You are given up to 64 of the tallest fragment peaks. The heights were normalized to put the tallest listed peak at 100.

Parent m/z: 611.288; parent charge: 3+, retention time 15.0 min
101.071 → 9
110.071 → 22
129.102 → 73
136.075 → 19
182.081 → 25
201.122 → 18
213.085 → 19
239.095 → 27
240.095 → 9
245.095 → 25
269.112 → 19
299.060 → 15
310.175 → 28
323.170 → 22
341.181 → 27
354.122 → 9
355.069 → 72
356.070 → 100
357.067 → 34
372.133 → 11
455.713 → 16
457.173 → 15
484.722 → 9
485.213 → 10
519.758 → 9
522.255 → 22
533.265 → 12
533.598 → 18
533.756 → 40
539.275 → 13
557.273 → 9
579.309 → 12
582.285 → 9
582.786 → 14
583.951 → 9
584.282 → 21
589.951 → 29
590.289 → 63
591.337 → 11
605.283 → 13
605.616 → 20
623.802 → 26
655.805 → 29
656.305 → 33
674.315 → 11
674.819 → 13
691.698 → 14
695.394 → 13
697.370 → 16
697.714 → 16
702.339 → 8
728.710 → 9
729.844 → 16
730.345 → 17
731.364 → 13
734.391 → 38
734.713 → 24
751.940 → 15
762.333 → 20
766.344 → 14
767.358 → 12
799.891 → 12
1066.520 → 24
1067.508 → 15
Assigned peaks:
- y1+, 182.081
- y2+, 310.175
- y4+, 522.255
- y6+, 766.344
- y12++, 674.315
- y14+++, 533.265
- b3+, 372.133
- b4+, 485.213
- b8++, 455.713
- b10+, 1066.520
- b10++, 533.756
- b11++, 582.285
- b12++, 655.805
- b3-H2O+, 354.122
- prec-CH4SO+++, 589.951
- prec-H2O+++, 605.283
- prec-NH3+++, 605.616
- int(PDK), 341.181
- int(PM[Oxidation]PD), 457.173
- Imm-H, 110.071
- Imm-Y, 136.075
- y14+++ 13C, 533.598
- b12++ 13C, 656.305
- y12++ 13C, 674.819
Plausible peptides:
1) M[Oxidation]SHLGRPDGVPM[Oxidation]PDKY (98%)
Mods: oxidation on M1 and oxidation on M12
Elemental formula: C78H122N22O25S2
Calculated monoisotopic mass: 1830.8393 Da
Explained intensity: 34%
Bond coverage: 9 of 15
Neutral mass: 1830.842 Da
Order not shown by the fragments: M1-S2, G5-D8, G9-V10, P13-D14

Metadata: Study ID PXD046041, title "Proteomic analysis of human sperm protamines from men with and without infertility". The material is from Homo sapiens. Sample conditions: material: sperm; extract: acid-extracted protamines, gel bands of protamine 1 and 2. Proteolysis: chymotrypsin. Mass spectrometer: Orbitrap Fusion Lumos.